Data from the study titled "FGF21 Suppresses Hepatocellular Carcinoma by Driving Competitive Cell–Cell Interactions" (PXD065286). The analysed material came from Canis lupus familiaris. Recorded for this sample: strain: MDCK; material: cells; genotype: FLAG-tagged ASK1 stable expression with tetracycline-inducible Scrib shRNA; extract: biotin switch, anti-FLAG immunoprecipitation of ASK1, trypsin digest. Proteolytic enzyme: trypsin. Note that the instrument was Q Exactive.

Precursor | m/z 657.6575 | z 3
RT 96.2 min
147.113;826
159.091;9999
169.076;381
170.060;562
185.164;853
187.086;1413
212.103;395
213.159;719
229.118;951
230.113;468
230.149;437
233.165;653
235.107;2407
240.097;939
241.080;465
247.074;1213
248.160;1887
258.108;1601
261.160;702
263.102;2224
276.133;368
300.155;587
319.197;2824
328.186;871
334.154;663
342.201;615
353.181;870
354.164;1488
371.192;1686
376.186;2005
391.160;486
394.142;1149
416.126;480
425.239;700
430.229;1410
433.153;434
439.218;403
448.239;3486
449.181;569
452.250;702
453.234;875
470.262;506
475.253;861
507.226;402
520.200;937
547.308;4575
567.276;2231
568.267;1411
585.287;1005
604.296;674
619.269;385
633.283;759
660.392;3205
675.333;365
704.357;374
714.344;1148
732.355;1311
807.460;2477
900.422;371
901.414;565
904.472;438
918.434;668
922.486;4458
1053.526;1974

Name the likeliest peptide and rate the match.
QELVDFWMDFLVEATK
Confidence: confident, 99%

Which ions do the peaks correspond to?
147.113: y1 | 248.160: y2 | 319.197: y3 | 448.239: y4 | 547.308: y5 | 660.392: y6 | 807.460: y7 | 922.486: y8 | 1053.526: y9 | 258.108: b2 | 371.192: b3 | 470.262: b4 | 585.287: b5 | 732.355: b6 | 918.434: b7 | 230.149: y2-H2O | 430.229: y4-H2O | 904.472: y8-H2O | 240.097: b2-H2O | 241.080: b2-NH3 | 353.181: b3-H2O | 354.164: b3-NH3 | 452.250: b4-H2O | 453.234: b4-NH3 | 567.276: b5-H2O | 714.344: b6-H2O | 900.422: b7-H2O | 901.414: b7-NH3 | 230.113: a2 | 704.357: a6 | 185.164: LV-CO internal | 213.159: LV internal | 229.118: VE internal | 233.165: FL-CO internal | 235.107: DF-CO internal | 247.074: MD internal | 261.160: FL internal | 263.102: DF internal | 300.155: VEA internal | 328.186: LVD internal | 334.154: FW internal | 342.201: ELV internal | 376.186: DFL internal | 394.142: MDF internal | 433.153: WMD internal | 449.181: DFW internal | 475.253: LVDF internal | 507.226: MDFL internal | 159.091: Imm-W

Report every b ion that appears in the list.
b2, b3, b4, b5, b6 and b7.

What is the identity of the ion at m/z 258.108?
At m/z 258.108: b2, corresponding to the first 2 residues (QE), charge 1+.